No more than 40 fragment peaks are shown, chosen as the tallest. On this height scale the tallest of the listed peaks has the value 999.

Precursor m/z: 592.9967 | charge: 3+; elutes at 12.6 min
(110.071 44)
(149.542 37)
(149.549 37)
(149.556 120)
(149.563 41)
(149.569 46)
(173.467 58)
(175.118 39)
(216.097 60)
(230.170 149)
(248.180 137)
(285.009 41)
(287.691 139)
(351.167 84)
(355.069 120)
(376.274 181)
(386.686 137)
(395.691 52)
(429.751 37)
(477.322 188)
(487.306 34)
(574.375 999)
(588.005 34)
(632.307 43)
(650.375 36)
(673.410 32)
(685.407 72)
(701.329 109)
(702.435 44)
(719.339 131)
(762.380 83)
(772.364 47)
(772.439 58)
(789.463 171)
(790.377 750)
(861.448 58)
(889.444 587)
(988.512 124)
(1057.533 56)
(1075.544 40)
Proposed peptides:
#1 (tmt)-SGEESAVVSQPTK(tmt): secure
PTMs: a TMT 6/10/11-plex tag on the N-terminus and a TMT 6/10/11-plex tag on K13
Theoretical neutral mass: 1775.9671 Da
Matched intensity: 78%
Cleavages seen: 9 of 12
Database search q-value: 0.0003
Source protein: Vacuolar protein sorting-associated protein 20-like protein (CTHT_0002570, G0RZD4)
Residues: 186-198
Organism: Chaetomium thermophilum
Peak assignments: 574.375 -> y3 | 790.377 -> b6 | 889.444 -> b7 | 477.322 -> y2 | 376.274 -> y1 | 789.463 -> y5 | 230.170 -> tag ion | 287.691 -> y3^2 | 719.339 -> b5 | 988.512 -> b8 | 701.329 -> b5-H2O | 762.380 -> a6 | 685.407 -> y4-NH3 | 216.097 -> int. SQ | 861.448 -> a7 | 772.439 -> y5-NH3 | 1057.533 -> b9-H2O | 772.364 -> b6-H2O | 702.435 -> y4 | 632.307 -> b4 | 1075.544 -> b9

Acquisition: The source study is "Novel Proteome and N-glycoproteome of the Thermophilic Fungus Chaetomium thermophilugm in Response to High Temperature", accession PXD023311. The origin of the sample is Thermochaetoides thermophila. Recorded for this sample: strain: CGMCC 3.17990; material: mycelium; medium: CCM medium; time: 3 days growth; temperature: 30, 50 and 55 °C mixed in one TMT set; fraction: 8. The protease used was trypsin. The instrument was Q Exactive Plus, and the fragmentation method was HCD.